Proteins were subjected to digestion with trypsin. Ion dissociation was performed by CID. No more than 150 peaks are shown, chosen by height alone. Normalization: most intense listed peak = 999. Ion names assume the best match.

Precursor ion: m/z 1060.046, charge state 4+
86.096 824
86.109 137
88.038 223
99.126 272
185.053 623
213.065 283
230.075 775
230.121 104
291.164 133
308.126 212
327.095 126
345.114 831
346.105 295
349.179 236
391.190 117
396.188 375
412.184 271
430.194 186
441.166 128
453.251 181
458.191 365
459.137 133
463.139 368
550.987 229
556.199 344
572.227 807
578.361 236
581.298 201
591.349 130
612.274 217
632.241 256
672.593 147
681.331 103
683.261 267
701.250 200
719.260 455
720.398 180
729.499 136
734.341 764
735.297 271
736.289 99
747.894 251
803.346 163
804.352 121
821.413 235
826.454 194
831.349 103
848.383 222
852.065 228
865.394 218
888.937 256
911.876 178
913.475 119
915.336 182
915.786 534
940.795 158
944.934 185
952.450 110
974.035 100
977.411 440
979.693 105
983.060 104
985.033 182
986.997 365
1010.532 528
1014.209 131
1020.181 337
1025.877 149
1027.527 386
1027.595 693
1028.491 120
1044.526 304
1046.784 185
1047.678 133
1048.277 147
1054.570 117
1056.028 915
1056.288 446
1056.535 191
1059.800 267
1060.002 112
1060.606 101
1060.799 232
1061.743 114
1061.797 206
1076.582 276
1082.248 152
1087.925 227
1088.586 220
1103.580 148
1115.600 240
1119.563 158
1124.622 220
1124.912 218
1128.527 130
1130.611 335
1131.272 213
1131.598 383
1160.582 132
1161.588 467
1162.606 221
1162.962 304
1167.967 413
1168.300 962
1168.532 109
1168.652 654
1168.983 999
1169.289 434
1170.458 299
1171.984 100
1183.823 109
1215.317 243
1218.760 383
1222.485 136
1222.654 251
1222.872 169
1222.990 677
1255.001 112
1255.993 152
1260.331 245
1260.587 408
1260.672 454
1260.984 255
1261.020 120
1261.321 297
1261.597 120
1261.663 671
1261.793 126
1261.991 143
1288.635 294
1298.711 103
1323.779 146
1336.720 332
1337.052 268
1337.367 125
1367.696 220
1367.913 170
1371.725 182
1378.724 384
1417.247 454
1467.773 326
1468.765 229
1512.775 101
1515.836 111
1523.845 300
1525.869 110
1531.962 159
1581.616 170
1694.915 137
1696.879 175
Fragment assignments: 349.179 (y3 +SSR), 1161.588 (y11), 581.298 (y11++), 1512.775 (y14 +HTL), 821.413 (y15++ +E), 1160.582 (y21++), 1367.696 (y25++), 1417.247 (y26++ +V), 1467.773 (y27++ +T), 1087.925 (y30+++ +TLL), 1130.611 (y31+++ +Q), 1222.654 (y33+++ +YI), 1336.720 (y36+++ +DLN), 230.075 (b2 +ND), 458.191 (b4 +DL), 572.227 (b5 +N), 735.297 (b6 +Y), 848.383 (b7 +I), 396.188 (y7-H2O++), 747.894 (y14-H2O++), 327.095 (b3-H2O), 441.166 (b4-NH3), 831.349 (b7-NH3), 430.194 (a4), 86.096 (imm(L/I)), 1222.990 (y33+++ 13C), 1337.052 (y36+++ 13C)
Putative IDs:
  NDDLNYIQTLLTVSLTLHLLQ[+0.9840]ADEHTLPIAADLMTSSR, probability 65%